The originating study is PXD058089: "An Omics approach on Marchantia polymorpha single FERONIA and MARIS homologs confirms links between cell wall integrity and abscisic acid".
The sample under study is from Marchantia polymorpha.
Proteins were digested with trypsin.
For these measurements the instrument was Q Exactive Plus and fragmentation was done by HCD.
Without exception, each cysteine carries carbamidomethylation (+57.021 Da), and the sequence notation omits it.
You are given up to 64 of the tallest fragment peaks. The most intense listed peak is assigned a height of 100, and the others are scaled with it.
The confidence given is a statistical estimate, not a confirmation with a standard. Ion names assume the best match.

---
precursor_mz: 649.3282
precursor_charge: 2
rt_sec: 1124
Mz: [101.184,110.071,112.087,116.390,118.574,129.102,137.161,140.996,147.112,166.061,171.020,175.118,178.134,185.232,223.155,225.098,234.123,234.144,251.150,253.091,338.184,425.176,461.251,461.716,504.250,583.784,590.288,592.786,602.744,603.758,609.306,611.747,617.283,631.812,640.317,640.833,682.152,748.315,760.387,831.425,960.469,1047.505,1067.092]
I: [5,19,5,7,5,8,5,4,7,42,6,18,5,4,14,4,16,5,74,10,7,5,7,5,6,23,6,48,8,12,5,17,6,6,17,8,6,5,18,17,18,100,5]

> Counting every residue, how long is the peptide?
Residue count: 12.

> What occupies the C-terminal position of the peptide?
Arginine (R)

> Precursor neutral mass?
(m/z − 1.00728) × 2 = 1296.642 Da.

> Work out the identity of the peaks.
y1 +R 175.12; y4 +TNA 461.25; y5 +E 590.29; y7 +AV 760.39; y8 +A 831.43; y9 +E 960.47; y10 +S 1047.51; y11(2+) +H 592.79; b2 +IH 251.15; b3 +S 338.18; b6 +EAA 609.31; y11-H2O(2+) 583.78; a2 223.16; prec-H2O(2+) 640.32; internal HS 225.10; internal HSEA 425.18; imm. H 110.07; imm. R-NH3 112.09

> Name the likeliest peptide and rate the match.
IHSEAAVETNAR 0.99